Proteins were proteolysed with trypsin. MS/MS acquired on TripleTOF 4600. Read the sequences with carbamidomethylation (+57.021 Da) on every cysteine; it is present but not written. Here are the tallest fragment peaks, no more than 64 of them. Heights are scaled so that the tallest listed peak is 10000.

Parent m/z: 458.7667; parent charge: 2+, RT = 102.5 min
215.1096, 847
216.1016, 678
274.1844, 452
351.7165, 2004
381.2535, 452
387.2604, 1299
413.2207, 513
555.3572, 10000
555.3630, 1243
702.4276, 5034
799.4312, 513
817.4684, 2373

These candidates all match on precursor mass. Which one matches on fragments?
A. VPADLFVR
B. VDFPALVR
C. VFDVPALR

B, which is VDFPALVR. Matched fragment ions of the b and y series: 2 for A, 5 for B and 2 for C.

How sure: 0.99
Marked peaks: 274.18 y2, 351.72 y6 2+, 555.36 y5, 702.43 y6, 799.43 y7-H2O, 817.47 y7